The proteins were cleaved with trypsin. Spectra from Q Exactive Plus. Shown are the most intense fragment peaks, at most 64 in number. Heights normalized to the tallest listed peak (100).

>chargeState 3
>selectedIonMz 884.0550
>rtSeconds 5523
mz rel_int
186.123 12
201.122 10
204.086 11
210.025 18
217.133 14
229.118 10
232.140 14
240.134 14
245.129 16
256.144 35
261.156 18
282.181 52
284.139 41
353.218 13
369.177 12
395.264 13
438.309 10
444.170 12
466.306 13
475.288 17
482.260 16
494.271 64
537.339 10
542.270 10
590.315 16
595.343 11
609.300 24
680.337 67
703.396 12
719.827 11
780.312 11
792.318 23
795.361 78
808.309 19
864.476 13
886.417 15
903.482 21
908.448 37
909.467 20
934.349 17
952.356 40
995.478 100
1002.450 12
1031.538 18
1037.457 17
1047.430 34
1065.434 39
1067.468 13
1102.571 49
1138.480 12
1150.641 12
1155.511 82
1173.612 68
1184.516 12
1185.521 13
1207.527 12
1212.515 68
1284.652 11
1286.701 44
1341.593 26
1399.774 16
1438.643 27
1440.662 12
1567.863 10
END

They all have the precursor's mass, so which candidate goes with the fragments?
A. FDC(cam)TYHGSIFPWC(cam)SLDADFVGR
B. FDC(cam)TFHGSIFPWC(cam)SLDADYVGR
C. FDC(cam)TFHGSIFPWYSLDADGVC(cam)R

B. Matched b and y ions stand at 1 for A, 15 for B and 9 for C.

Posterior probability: 0.99
Interpreted peaks:
201.12 int(SI)
217.13 int(FP-CO)
229.12 int(LD)
232.14 y2
245.13 int(FP)
256.14 int(PW-CO)
284.14 int(PW)
444.17 int(PWC(cam))
494.27 y4
609.30 y5
680.34 y6
719.83 y12(2+)
780.31 a6
795.36 y7
808.31 b6
908.45 y8
934.35 b8-H2O
952.36 b8
995.48 y9
1037.46 a9
1047.43 b9-H2O
1065.43 b9
1138.48 y10-NH3
1155.51 y10
1184.52 a10
1185.52 y20-H2O(2+)
1212.52 b10
1341.59 y11
1438.64 y12